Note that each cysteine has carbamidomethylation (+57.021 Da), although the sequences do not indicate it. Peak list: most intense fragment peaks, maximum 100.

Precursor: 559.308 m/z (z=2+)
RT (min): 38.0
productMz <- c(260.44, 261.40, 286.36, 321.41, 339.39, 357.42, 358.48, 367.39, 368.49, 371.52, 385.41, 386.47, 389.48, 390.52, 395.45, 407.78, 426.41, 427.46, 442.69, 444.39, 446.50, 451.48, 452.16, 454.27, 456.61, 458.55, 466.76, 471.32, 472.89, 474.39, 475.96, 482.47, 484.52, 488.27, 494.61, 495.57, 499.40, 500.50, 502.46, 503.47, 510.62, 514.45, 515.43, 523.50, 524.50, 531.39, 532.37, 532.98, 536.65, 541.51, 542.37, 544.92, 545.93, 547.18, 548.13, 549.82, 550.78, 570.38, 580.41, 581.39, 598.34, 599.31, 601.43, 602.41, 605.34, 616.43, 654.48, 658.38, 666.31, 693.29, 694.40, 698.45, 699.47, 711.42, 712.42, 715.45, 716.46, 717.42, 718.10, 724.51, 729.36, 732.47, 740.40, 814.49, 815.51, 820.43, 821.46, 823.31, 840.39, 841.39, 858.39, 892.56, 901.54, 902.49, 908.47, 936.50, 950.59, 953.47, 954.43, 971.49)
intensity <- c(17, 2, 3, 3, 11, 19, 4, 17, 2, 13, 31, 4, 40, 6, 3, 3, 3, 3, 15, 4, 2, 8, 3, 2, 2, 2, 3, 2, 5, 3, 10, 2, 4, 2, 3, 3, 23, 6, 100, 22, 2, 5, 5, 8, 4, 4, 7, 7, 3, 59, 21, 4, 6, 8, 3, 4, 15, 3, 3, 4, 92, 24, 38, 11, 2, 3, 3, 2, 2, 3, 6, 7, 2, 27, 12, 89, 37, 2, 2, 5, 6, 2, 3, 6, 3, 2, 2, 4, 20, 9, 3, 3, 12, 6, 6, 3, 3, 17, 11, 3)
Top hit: ESSVNVLEIK
Probability: 0.99
Not ruled out: none
Mods: none
Chemical formula: C48H84N12O18
Calculated mass: 1116.6027 Da
Share of listed intensity explained: 59%
Cleavages seen: 7 of 9
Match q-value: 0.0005
From protein: Uncharacterized protein (CHLRE_09g395800v5, A0A2K3DD74)
Position in protein: 72-81
Species: Chlamydomonas reinhardtii
Stretches of unproven order: E1-S2, I9-K10
Marked peaks: y_2+ 260.44, b_4-H2O+ 385.41, b_4-H2O+ 13C 386.47, y_3+ 389.48, y_3+ 13C 390.52, b_5-H2O+ 499.40, b_5-H2O+ 13C 500.50, y_4+ 502.46, y_4+ 13C 503.47, b_6-H2O+ 598.34, y_5+ 601.43, y_5+ 13C 602.41, b_6+ 616.43, b_7-H2O+ 711.42, y_6+ 715.45, y_6+ 13C 716.46, b_7+ 729.36, y_7+ 814.49, y_7+ 13C 815.51, b_8-H2O+ 840.39, b_8-H2O+ 13C 841.39, y_8+ 901.54, y_8+ 13C 902.49, b_9-H2O+ 953.47, b_9-H2O+ 13C 954.43

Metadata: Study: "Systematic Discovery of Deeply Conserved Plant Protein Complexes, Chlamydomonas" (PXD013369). Source organism: Chlamydomonas reinhardtii. Conditions of this sample: run type: fraction series; material: whole cells; fraction: 50. The enzyme used for digestion was trypsin. Precursor fragmentation: CID. Fragment m/z values are accurate only to about 0.5.